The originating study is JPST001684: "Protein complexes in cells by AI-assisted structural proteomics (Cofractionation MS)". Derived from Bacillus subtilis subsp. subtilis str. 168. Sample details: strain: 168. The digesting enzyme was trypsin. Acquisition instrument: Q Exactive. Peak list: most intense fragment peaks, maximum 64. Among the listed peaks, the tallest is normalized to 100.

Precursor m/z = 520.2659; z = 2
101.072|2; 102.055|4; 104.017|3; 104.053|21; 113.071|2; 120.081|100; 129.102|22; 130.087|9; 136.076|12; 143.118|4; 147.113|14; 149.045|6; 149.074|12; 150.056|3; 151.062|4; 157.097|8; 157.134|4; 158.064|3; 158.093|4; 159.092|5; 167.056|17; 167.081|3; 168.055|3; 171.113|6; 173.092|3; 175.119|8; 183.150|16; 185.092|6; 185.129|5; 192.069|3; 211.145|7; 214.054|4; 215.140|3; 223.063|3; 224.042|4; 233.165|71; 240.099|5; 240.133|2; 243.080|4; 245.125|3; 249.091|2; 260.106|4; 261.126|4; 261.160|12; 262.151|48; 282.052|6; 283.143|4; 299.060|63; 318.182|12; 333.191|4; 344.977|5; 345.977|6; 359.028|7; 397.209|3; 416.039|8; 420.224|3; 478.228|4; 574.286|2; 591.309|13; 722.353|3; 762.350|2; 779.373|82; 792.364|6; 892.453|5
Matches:
- FIGMLTDSR | 99%
Modifications: none; Elemental formula: C45H74N12O14S; Monoisotopic mass: 1038.5168 Da; Share of listed intensity explained: 56%; Backbone bonds with an ion: 7 of 8; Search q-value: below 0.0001; Source protein: Uronate isomerase (uxaC, O34808); Position in protein: 405-413; Measured neutral mass: 1038.517 Da
Interpreted peaks: {"immonium M": 104.053, "immonium F": 120.081, "internal-IG-CO": 143.118, "y1-NH3": 158.093, "internal-IG": 171.113, "y1": 175.119, "internal-LT": 215.140, "a2": 233.165, "y2-NH3": 245.125, "b2": 261.160, "y2": 262.151, "b3": 318.182, "y4": 478.228, "y5-NH3": 574.286, "y5": 591.309, "y6": 722.353, "y7-NH3": 762.350, "y7": 779.373, "y8": 892.453}